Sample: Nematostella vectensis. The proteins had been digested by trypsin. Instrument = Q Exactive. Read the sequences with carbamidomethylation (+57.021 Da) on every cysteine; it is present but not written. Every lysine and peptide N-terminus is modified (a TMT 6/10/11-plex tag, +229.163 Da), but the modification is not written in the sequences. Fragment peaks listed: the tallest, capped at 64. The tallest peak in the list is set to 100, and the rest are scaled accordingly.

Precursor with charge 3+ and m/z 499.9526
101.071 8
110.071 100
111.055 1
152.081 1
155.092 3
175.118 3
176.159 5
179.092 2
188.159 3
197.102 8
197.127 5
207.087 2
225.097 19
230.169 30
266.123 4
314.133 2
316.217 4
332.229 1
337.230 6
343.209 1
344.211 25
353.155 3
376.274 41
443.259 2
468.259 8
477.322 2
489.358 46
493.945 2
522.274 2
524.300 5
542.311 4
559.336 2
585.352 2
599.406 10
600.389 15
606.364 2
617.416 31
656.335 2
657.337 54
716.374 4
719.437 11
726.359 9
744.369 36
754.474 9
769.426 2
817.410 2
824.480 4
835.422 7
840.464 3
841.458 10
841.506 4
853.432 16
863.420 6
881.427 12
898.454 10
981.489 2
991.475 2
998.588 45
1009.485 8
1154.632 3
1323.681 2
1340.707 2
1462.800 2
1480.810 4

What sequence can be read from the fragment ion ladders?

The precursor has m/z 499.9526 and charge 3+, which gives a neutral mass of 1496.836 Da.

From a start of water plus a proton (19.018), the y ions read from the C-terminal end:
y1 376.274: +357.256 = K(+229.16)
y2 489.358: +113.084 = L/I
y3 617.416: +128.058 = Q
y4 754.474: +137.058 = H
y5 841.506: +87.032 = S
y ion 1154.632: +313.126 = a gap that this step does not resolve
Taking the last y ion from MH+ leaves 343.21 = N with the terminal +229.16

b ladder, read from the N-terminal end, beginning with a proton (1.007):
b1 344.211: +343.204 = N with the terminal +229.16
b3 542.311: +198.100 = possibly P + T (order not shown)
b4 657.337: +115.026 = D
b5 744.369: +87.032 = S
b6 881.427: +137.058 = H
b7 1009.485: +128.058 = Q
The gap from the last b ion to the whole peptide (MH+, less water) is 470.35, which corresponds to possibly K(+229.16) + L/I (order not shown)

These singly charged ions give only part of the sequence: N(198.100 Da)DSHQLK. Each L may be isoleucine.

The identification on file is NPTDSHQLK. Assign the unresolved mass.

Gap 198.100 -> PT (198.100)
Calculated mass 1496.835 Da; observed 1496.836 Da.

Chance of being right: 99%
Peak assignments: [(101.071, "immonium Q"), (110.071, "immonium H"), (197.102, "internal-SH-28"), (207.087, "internal-SH-18"), (225.097, "internal-SH"), (230.169, "intact tag"), (266.123, "internal-HQ"), (314.133, "internal-PTD"), (316.217, "a1"), (344.211, "b1"), (353.155, "internal-SHQ"), (376.274, "y1"), (489.358, "y2"), (493.945, "prec-18^3"), (524.300, "b3-18"), (542.311, "b3"), (599.406, "y3-18"), (600.389, "y3-17"), (617.416, "y3"), (657.337, "b4"), (716.374, "a5"), (726.359, "b5-18"), (744.369, "b5"), (754.474, "y4"), (824.480, "y5-17"), (841.506, "y5"), (853.432, "a6"), (863.420, "b6-18"), (881.427, "b6"), (981.489, "a7"), (991.475, "b7-18"), (1009.485, "b7"), (1154.632, "y8")]